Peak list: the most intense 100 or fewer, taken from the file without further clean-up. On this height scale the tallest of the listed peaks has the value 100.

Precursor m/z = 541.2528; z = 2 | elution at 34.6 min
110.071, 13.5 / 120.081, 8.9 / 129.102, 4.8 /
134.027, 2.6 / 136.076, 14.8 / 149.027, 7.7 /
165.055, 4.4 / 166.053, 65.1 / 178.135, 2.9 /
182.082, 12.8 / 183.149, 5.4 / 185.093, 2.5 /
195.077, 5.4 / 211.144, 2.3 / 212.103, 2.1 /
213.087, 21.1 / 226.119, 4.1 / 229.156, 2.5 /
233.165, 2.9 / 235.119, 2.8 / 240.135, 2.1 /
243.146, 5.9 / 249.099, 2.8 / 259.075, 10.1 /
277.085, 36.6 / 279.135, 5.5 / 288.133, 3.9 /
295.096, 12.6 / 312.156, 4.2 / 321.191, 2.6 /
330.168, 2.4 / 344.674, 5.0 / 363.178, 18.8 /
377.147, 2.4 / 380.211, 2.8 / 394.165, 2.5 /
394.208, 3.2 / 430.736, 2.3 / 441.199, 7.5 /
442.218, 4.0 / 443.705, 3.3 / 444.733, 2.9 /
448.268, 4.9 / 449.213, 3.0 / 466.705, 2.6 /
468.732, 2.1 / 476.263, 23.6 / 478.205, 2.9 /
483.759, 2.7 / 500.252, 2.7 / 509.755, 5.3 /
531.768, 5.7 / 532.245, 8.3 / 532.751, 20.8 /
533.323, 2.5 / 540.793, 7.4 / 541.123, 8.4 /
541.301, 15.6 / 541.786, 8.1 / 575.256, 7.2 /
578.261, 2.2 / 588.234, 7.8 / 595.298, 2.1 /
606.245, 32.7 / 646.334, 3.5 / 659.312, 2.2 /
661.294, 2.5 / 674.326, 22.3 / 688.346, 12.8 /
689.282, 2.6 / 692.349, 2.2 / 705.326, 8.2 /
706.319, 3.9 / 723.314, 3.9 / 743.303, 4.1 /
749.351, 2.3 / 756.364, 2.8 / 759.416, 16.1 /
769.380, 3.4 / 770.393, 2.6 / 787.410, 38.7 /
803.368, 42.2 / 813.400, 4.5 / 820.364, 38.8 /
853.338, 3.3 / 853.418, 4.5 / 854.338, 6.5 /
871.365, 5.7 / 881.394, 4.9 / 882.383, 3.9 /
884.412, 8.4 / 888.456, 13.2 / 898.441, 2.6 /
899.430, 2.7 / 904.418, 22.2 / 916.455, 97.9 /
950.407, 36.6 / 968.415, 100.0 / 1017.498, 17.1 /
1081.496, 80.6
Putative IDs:
#1 LPQHPDVEM[Oxidation]	99%
Modifications: oxidation on M9
Monoisotopic mass: 1080.4910 Da
Matched intensity: 67%
Cleavages seen: 7 of 8
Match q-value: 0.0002
Fragment matches:
110.07  immonium H
166.05  y1
183.15  a2
185.09  PD-CO internal
211.14  b2
213.09  PD internal
226.12  PQ internal
235.12  HP internal
277.09  y2-H2O
295.10  y2
312.16  PDV internal
321.19  b3-H2O
330.17  y3-CH4SO
344.67  b6^2
363.18  PQH internal
394.17  y3
394.21  b7^2
441.20  PDVE internal
448.27  a4
449.21  HPDV internal
476.26  b4
478.21  QHPD internal
532.25  parent-H2O^2
575.26  PQHPD internal
588.23  y5-H2O
606.25  y5
674.33  PQHPDV internal
688.35  b6
743.30  y6
759.42  a7
787.41  b7
854.34  y7-NH3
871.37  y7
888.46  a8
898.44  b8-H2O
899.43  b8-NH3
904.42  y8-CH4SO
916.46  b8
950.41  y8-H2O
968.42  y8
1081.50  parent

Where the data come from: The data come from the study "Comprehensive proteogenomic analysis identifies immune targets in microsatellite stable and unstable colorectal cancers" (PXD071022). Source species: Homo sapiens. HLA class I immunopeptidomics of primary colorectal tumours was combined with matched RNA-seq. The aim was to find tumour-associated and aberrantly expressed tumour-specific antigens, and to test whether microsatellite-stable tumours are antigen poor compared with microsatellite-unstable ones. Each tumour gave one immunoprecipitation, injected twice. The sample: material: primary tumor tissue (large intestine); clinical group: colorectal adenocarcinoma; extract: HLA class I peptides (W6/32 immunoprecipitation). Which protease was used? None; the peptides were measured undigested. MS used: Orbitrap Ascend.